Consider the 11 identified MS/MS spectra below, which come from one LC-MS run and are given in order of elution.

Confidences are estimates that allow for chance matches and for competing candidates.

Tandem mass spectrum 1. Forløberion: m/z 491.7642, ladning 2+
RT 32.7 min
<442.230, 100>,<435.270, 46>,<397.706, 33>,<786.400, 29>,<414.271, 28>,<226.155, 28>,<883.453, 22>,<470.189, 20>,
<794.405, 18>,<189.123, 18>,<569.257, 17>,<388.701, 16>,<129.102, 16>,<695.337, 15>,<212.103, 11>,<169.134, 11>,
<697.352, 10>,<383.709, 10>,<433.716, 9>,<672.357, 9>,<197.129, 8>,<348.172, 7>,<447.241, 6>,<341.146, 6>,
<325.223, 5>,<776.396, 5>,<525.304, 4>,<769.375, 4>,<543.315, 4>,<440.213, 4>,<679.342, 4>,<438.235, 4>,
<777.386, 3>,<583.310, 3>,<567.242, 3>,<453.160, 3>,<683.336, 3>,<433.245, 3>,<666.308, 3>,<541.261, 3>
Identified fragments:
- y2, 189.123
- y4, 414.271
- y5, 543.315
- y6, 672.357
- y7, 786.400
- y8, 883.453
- y8++, 442.230
- b2, 197.129
- b4, 440.213
- b5, 569.257
- b6, 666.308
- b7, 794.405
- b7++, 397.706
- b8++, 447.241
- y5-H2O, 525.304
- y7-NH3, 769.375
- y8-NH3++, 433.716
- b7-H2O, 776.396
- b7-H2O++, 388.701
- b8-H2O++, 438.235
- a2, 169.134
- a5, 541.261
- internal PN, 212.103
- internal PK, 226.155
- internal PKV, 325.223
- internal PNE, 341.146
- internal PNEE, 470.189
- internal PNEEP, 567.242
- internal PNEEPK, 695.337
Peptide matches: {"VPNEEPKVA": "secure, 99%"}
Calculated mass: 981.5131 Da | Mass error: +0.7 ppm | Explained intensity: 80%

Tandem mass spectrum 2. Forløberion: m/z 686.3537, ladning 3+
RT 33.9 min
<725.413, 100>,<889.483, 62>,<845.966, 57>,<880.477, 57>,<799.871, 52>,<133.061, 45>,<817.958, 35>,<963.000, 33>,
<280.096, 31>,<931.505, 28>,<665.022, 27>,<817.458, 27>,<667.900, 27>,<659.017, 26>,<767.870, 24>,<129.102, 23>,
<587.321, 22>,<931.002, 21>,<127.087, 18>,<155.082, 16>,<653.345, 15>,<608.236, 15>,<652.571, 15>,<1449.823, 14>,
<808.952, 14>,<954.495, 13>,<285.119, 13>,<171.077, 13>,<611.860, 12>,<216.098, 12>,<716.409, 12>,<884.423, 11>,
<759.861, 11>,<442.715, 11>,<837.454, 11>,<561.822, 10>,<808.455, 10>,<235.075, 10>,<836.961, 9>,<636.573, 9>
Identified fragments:
- y1, 133.061
- y2, 280.096
- y6, 608.236
- b2, 155.082
- b10++, 561.822
- b12++, 667.900
- b13, 1449.823
- b13++, 725.413
- b15++, 817.458
- b16++, 845.966
- b17++, 889.483
- b18++, 963.000
- y2-CH4SO, 216.098
- b13-H2O++, 716.409
- b15-H2O++, 808.455
- b16-H2O++, 836.961
- b16-NH3++, 837.454
- b17-H2O++, 880.477
- b18-NH3++, 954.495
- a2, 127.087
- precursor-CH4SO+++, 665.022
- internal SM[Oxidation], 235.075
- b15-H2O++ M+1, 808.952
- b15++ M+1, 817.958
Peptide matches: {"GPGEQQKRKIVLDPSGSM[Oxidation]N": "probable, 90%"}
Calculated mass: 2056.0371 Da | Mass error: +1.0 ppm | Explained intensity: 69%

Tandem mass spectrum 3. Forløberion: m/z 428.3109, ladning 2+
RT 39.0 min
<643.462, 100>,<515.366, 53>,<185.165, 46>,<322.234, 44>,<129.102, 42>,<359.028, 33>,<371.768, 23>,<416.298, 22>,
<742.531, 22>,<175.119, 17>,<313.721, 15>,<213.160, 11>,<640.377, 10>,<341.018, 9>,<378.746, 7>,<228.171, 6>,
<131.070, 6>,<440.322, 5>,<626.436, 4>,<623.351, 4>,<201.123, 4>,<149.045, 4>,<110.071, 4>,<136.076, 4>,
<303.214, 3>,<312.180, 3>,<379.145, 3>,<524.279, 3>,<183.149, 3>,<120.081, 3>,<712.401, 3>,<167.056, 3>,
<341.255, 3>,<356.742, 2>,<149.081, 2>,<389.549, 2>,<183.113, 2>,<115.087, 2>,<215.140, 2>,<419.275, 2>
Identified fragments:
- y1, 175.119
- y2, 303.214
- y3, 416.298
- y4, 515.366
- y5, 643.462
- y5++, 322.234
- y6, 742.531
- y6++, 371.768
- b2, 213.160
- b3, 341.255
- b4, 440.322
- y5-NH3, 626.436
- y5-NH3++, 313.721
- a2, 185.165
- internal VK, 228.171
Peptide matches: {"IVKVIKR": "probable, 90%"}
Calculated mass: 854.6066 Da | Mass error: +0.8 ppm | Explained intensity: 70%

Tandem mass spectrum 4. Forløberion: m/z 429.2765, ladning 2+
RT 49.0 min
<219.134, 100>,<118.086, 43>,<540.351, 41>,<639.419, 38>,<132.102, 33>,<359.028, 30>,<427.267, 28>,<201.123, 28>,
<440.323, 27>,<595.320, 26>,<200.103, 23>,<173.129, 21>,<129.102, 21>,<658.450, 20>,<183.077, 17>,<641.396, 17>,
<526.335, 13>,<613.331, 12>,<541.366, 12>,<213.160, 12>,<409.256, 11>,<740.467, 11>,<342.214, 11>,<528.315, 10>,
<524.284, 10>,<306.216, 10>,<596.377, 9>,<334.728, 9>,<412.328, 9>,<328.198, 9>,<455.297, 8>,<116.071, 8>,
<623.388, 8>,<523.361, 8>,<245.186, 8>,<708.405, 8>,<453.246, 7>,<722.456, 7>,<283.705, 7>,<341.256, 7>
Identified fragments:
- y1, 118.086
- y2, 219.134
- y6, 658.450
- b2, 200.103
- b3, 328.198
- b4, 427.267
- b5, 540.351
- b6, 639.419
- b7, 740.467
- y2-H2O, 201.123
- b2-NH3, 183.077
- b4-H2O, 409.256
- b7-H2O, 722.456
- internal VL, 213.160
- internal KVL, 341.256
- internal KVLV, 440.323
Peptide matches: {"AQKVLVTV": "secure, 99%"}
Calculated mass: 856.5382 Da | Mass error: +0.3 ppm | Explained intensity: 57%

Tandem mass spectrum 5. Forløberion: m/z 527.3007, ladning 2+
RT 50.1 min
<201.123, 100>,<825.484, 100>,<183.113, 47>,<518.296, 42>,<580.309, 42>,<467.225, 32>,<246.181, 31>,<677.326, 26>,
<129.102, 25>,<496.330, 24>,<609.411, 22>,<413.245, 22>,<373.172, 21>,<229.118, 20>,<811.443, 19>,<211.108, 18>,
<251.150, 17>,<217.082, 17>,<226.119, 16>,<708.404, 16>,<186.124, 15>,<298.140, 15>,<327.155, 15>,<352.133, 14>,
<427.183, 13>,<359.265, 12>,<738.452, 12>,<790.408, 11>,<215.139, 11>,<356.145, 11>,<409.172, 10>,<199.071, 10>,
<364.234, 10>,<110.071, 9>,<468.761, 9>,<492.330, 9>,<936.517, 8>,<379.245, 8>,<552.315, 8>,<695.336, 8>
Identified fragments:
- y2, 246.181
- y3, 359.265
- y4, 496.330
- y5, 609.411
- y6, 738.452
- y7, 825.484
- y7++, 413.245
- b2, 229.118
- b6, 695.336
- b8, 936.517
- b8++, 468.761
- b2-H2O, 211.108
- b3-H2O, 298.140
- b4-H2O, 427.183
- b6-H2O, 677.326
- b7-H2O, 790.408
- a2, 201.123
- precursor-H2O++, 518.296
- internal SE-H2O, 199.071
- internal SE, 217.082
- internal IH, 251.150
- internal IHI, 364.234
- internal HIK, 379.245
- internal SEIH, 467.225
- internal IHIK, 492.330
- immonium H, 110.071
Peptide matches: {"EVSEIHIKV": "secure, 99%"}
Calculated mass: 1052.5866 Da | Mass error: +0.2 ppm | Explained intensity: 69%

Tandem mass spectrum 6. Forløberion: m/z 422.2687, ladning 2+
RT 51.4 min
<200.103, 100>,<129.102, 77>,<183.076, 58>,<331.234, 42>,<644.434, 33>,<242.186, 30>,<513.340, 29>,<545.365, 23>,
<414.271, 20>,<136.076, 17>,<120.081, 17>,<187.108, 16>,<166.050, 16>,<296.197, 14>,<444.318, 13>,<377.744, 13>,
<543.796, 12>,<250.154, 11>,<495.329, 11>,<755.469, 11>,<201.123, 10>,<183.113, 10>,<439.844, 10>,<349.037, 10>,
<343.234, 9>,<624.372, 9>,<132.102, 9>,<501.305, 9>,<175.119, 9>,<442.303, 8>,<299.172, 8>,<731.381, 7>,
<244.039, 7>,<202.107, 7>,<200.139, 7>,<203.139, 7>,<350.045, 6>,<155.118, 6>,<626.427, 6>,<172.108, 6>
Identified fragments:
- y1, 132.102
- y2, 203.139
- y3, 331.234
- y4, 444.318
- y5, 545.365
- y6, 644.434
- b2, 200.103
- b3, 299.172
- y6-H2O, 626.427
- y7-NH3, 755.469
- y7-H2O++, 377.744
- b2-NH3, 183.076
- b6-NH3, 624.372
- a2, 172.108
- internal VT-H2O, 183.113
- internal KA, 200.139
- internal VT, 201.123
- internal LK, 242.186
- internal TLK, 343.234
- internal TLKA, 414.271
- internal VTLK, 442.303
Peptide matches: {"AQVTLKAI": "secure, 99%"}
Calculated mass: 842.5226 Da | Mass error: +0.3 ppm | Explained intensity: 60%

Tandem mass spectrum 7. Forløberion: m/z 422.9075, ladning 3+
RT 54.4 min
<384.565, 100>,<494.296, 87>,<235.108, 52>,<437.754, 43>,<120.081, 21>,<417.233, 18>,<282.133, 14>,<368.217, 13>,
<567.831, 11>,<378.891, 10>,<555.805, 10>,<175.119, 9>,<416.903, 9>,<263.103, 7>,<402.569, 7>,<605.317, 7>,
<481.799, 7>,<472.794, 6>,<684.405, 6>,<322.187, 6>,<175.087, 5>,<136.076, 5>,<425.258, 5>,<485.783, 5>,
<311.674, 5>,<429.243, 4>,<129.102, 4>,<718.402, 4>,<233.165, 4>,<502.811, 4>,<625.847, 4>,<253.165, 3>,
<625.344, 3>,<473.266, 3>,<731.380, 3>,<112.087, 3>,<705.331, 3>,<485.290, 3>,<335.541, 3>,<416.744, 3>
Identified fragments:
- y1, 175.119
- y2, 322.187
- y5++, 311.674
- y6++, 368.217
- y8++, 502.811
- y8+++, 335.541
- y9+++, 384.565
- b2, 263.103
- b8++, 473.266
- y5-NH3, 605.317
- y6-NH3, 718.402
- y7-NH3++, 437.754
- y8-NH3++, 494.296
- y9-NH3++, 567.831
- a2, 235.108
- precursor-H2O+++, 416.903
- precursor-NH3+++, 417.233
- immonium R-NH3, 112.087
- immonium F, 120.081
Peptide matches: {"DFIRLGSRFR": "secure, 99%"}
Calculated mass: 1265.6993 Da | Mass error: +1.1 ppm | Explained intensity: 78%

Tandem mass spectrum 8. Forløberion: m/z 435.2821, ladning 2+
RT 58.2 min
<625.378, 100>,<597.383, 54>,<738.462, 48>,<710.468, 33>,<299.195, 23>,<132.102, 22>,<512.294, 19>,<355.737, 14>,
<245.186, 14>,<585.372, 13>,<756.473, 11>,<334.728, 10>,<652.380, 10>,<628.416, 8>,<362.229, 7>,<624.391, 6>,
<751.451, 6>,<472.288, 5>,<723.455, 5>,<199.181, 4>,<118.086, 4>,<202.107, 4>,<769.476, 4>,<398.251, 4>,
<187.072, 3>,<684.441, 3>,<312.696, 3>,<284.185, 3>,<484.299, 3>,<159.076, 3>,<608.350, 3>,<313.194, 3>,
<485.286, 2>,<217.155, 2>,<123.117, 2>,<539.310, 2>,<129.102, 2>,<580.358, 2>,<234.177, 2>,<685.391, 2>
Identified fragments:
- y1, 132.102
- y2, 245.186
- y6, 628.416
- y7, 756.473
- b3, 398.251
- b5, 512.294
- b6, 625.378
- b6++, 313.194
- b7, 738.462
- b6-NH3, 608.350
- a5, 484.299
- a6, 597.383
- a7, 710.468
Peptide matches: {"IQRGGILI": "probable, 90%", "QLRNLIL": "outside chance, 5%"}
Calculated mass: 868.5494 Da | Mass error: +0.2 ppm | Explained intensity: 68%

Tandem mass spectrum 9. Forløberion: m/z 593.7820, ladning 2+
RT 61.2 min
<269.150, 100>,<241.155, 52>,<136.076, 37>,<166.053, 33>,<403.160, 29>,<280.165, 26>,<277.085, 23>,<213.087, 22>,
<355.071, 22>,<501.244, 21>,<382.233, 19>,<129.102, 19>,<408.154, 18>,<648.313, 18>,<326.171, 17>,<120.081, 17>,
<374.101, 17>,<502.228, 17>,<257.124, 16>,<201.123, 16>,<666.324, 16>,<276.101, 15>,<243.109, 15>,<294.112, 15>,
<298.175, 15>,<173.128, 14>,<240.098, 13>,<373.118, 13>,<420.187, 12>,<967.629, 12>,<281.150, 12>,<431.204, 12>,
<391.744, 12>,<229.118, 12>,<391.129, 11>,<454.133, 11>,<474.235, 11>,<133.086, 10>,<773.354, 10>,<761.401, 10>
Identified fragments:
- y1, 166.053
- y2, 294.112
- y3, 408.154
- b2, 257.124
- b3, 420.187
- b5, 666.324
- y2-H2O, 276.101
- y2-NH3, 277.085
- y3-NH3, 391.129
- b2-NH3, 240.098
- b3-NH3, 403.160
- b4-H2O, 501.244
- b4-NH3, 502.228
- b5-H2O, 648.313
- b6-H2O, 761.401
- immonium F, 120.081
- immonium Y, 136.076
Peptide matches: {"QQYVFINQM[Oxidation]": "secure, 99%"}
Calculated mass: 1185.5488 Da | Mass error: +0.5 ppm | Explained intensity: 41%

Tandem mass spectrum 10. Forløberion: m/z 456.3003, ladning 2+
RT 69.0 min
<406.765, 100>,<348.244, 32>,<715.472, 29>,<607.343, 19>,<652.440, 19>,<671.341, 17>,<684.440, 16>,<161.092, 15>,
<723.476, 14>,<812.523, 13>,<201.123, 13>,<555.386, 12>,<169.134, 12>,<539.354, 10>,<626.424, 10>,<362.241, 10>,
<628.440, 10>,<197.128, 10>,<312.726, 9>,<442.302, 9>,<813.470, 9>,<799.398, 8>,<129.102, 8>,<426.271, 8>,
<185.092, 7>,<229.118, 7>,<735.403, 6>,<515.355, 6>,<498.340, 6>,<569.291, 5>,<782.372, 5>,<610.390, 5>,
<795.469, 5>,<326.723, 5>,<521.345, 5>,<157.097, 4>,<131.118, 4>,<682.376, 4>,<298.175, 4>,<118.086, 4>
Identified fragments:
- y2, 161.092
- y5, 515.355
- y6, 628.440
- y7, 715.472
- y8, 812.523
- y8++, 406.765
- b2, 197.128
- a2, 169.134
- internal PSL, 298.175
- internal PSLK, 426.271
- internal SLKL, 442.302
- internal PSLKL, 539.354
- internal PSLKLL, 652.440
Peptide matches: {"VPSLKLLAA": "secure, 98%"}
Calculated mass: 910.5852 Da | Mass error: +1.0 ppm | Explained intensity: 49%

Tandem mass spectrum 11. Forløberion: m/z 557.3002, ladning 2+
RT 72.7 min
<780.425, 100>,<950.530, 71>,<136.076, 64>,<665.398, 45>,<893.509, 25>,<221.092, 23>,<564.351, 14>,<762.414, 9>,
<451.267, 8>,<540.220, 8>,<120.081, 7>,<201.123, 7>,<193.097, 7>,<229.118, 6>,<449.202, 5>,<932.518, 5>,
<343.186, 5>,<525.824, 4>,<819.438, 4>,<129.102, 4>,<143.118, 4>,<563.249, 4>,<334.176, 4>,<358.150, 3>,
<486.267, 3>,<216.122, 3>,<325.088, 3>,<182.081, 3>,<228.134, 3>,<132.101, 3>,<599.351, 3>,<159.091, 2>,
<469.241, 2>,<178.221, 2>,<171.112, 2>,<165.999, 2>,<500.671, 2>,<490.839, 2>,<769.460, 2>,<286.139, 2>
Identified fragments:
- y1, 182.081
- y3, 451.267
- y4, 564.351
- y5, 665.398
- y6, 780.425
- y7, 893.509
- y8, 950.530
- b2, 221.092
- b3, 334.176
- b4, 449.202
- b7, 819.438
- b8, 932.518
- y6-H2O, 762.414
- a2, 193.097
- internal GI-CO, 143.118
- internal GI, 171.112
- internal ID-CO, 201.123
- internal ID, 229.118
- internal GID, 286.139
- internal DTIR, 486.267
- immonium Y, 136.076
Peptide matches: {"YGIDTIRLY": "secure, 99%"}
Calculated mass: 1112.5866 Da | Mass error: -0.7 ppm | Explained intensity: 86%

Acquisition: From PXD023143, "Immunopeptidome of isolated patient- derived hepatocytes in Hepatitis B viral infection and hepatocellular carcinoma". Organism of origin: Homo sapiens. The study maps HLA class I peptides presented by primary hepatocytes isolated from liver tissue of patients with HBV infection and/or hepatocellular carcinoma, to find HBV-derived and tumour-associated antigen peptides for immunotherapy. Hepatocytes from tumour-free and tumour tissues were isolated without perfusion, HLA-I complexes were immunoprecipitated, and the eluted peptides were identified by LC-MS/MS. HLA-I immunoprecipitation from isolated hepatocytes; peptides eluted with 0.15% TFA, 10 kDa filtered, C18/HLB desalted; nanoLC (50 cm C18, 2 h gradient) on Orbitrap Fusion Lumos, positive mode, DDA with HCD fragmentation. Conditions of this sample: extract: HLA-I bound peptides (immunoprecipitation). These are peptides measured without any protease digest. Instrument used: Orbitrap Fusion Lumos. Fragmentation used: HCD.